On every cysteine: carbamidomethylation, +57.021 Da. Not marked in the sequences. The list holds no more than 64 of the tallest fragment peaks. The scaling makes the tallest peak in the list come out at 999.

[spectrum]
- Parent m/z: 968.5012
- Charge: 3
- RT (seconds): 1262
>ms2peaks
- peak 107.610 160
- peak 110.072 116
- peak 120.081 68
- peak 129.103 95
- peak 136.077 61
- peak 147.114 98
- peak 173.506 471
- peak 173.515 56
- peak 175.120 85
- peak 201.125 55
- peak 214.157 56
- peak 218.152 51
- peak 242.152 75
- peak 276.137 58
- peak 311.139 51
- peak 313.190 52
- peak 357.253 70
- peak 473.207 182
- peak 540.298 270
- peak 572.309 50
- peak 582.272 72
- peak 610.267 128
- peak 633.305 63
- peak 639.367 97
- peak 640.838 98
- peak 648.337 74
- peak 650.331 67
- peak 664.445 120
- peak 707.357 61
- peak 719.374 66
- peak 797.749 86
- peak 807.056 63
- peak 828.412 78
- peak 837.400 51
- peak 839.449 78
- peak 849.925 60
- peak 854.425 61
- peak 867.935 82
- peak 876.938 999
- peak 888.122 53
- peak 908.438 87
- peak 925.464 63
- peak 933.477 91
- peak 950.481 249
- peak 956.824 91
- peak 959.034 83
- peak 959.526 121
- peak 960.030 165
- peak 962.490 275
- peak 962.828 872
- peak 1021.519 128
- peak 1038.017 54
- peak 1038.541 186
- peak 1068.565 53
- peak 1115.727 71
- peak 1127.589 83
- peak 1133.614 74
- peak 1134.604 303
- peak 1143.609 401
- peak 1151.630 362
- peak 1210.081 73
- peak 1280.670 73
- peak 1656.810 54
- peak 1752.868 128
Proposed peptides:
1. QLAAEHGFALIPPYDHPDVIAGQGTSAK (99%)
Mods: none | Precursor error: +7.0 ppm | Intensity explained: 69% | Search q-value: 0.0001 | Taxon: Saccharomyces cerevisiae | Observed mass: 2902.482 Da | Residues the ladder does not order: Q1-L2, A4-H6, P13-D15, P17-I20, G22-S26
Ions assigned: Imm-H at 110.072, Imm-F at 120.081, y_1-H2O at 129.103, Imm-Y at 136.077, y_1 at 147.114, y_2-NH3 at 201.125, a_2 at 214.157, y_2 at 218.152, b_2 at 242.152, int(GFA) at 276.137, b_3 at 313.190, int(PPYD) at 473.207, y_12++ at 572.309, int(PPYDH) at 610.267, b_6-NH3 at 633.305, y_13++ at 640.838, y_7 at 648.337, b_6 at 650.331, b_7 at 707.357, y_8 at 719.374, y_16++ at 828.412, b_8-NH3 at 837.400, b_8 at 854.425, y_17-H2O++ at 867.935, y_17++ at 876.938, y_26+++ at 888.122, b_9-NH3 at 908.438, b_9 at 925.464, y_18++ at 933.477, prec-H2O+++ at 962.490, prec-NH3+++ at 962.828, b_10-NH3 at 1021.519, b_10 at 1038.541, y_22++ at 1127.589, b_11-H2O at 1133.614, b_11-NH3 at 1134.604, y_12 at 1143.609, b_11 at 1151.630, y_13 at 1280.670, y_17 at 1752.868

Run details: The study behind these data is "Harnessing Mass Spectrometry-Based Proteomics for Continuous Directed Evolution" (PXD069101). Sample: Saccharomyces cerevisiae. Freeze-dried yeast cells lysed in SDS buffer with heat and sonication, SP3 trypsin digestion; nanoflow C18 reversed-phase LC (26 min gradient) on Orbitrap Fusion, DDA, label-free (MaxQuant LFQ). Experimental condition: method: nano C18 LC, Orbitrap Fusion DDA, label-free. Cleaved with trypsin. Fragmentation: HCD.